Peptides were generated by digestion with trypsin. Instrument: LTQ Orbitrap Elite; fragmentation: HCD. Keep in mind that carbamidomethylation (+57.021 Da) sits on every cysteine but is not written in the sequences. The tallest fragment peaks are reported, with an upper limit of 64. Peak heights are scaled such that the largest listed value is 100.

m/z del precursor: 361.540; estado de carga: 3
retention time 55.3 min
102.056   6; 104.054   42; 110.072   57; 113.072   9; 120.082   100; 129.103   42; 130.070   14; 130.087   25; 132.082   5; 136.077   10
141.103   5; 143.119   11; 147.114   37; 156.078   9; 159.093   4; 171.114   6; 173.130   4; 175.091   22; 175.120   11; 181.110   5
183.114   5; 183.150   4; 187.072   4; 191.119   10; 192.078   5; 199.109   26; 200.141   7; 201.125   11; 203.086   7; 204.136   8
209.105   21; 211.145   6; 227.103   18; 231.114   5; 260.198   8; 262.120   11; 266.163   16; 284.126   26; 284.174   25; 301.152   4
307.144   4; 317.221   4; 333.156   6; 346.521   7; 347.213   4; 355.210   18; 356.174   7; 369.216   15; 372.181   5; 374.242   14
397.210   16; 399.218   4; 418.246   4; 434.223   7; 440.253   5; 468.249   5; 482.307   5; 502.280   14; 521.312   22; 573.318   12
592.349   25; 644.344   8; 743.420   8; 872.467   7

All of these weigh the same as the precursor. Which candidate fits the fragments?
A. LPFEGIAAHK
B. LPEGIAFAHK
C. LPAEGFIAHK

B, that is, LPEGIAFAHK. Tally of matched b and y ions: 5 for A, 9 for B and 6 for C.

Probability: 0.99
Ions assigned: 102.056 imm(E), 110.072 imm(H), 120.082 imm(F), 129.103 y1-H2O, 130.087 y1-NH3, 147.114 y1, 183.150 a2, 211.145 b2, 266.163 y2-H2O, 284.126 int(PEG), 284.174 y2, 355.210 y3, 356.174 int(FAH), 369.216 a4, 397.210 b4, 468.249 int(PEGIA), 502.280 y4, 573.318 y5, 743.420 y7, 872.467 y8
Probable second peptide in the scan: MAFGGLK/2 at m/z 362.20, with 203.086 b2, 260.198 y2, 317.221 y3, 374.242 y4, 521.312 y5, 592.349 y6